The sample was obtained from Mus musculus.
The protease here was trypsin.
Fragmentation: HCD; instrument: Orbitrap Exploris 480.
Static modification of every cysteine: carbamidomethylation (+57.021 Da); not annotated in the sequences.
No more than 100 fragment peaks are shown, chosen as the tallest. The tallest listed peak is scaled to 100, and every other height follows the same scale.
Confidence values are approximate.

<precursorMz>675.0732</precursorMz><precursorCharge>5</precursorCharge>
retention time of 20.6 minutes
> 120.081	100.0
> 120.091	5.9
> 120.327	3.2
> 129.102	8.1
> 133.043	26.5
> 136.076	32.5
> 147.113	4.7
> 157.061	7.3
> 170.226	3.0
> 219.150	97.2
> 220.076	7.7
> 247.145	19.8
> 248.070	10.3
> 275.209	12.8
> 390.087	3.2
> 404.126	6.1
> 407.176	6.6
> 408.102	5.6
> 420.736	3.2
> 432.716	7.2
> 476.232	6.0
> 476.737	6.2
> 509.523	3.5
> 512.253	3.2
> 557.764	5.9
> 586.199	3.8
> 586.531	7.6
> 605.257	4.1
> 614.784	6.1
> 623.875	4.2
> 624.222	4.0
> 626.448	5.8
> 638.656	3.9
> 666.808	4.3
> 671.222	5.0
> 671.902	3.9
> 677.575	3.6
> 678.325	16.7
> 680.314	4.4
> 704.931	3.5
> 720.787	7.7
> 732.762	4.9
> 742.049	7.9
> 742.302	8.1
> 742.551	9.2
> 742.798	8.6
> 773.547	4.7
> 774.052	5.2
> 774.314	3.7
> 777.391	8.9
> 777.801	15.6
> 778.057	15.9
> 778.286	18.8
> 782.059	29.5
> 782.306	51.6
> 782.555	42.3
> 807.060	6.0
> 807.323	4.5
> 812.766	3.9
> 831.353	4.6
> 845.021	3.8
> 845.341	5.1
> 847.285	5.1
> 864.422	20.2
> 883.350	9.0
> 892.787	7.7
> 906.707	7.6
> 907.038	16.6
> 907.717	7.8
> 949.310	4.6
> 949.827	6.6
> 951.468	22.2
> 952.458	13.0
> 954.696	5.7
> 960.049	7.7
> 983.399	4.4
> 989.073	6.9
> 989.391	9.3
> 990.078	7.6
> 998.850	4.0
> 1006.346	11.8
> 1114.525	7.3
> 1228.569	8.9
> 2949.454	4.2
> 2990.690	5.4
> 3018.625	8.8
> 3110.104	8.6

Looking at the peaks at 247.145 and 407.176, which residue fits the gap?
The gap amounts to 160.031; the matching residue is cysteine (C) with carbamidomethylation at residue mass 160.031.

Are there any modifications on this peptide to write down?
No reportable modification.

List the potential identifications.
FVCSCADDCKTHNDCCINYSSVCQDKK
Probability: 99%

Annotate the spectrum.
immonium F 120.081 | y_1-H2O 129.102 | immonium C(cam) 133.043 | immonium Y 136.076 | y_1 147.113 | a_2 219.150 | int CS-CO 220.076 | b_2 247.145 | int CS 248.070 | y_2 275.209 | int CQD 404.126 | b_3 407.176 | int CSC 408.102 | y_7^2+ 432.716 | y_8^2+ 476.232 | y_8^2+ isotope 476.737 | y_9^2+ 557.764 | y_10^2+ 614.784 | b_15^3+ 624.222 | b_16^3+ 677.575 | y_5 678.325 | b_12-NH3^2+ 732.762 | y_6 777.391 | y_13^2+ 831.353 | y_7 864.422 | y_22^3+ 906.707 | y_22^3+ isotope 907.038 | y_8 951.468 | y_23^3+ 960.049 | y_24^3+ 989.073 | y_9 1114.525 | y_10 1228.569

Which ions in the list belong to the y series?
y1, y2, y5, y6, y7, y8, y9, y10, y13, y22, y23 and y24.

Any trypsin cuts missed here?
2, after K10 and K26.

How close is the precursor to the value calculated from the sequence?
Calc. m/z 675.0721, error +1.7 ppm.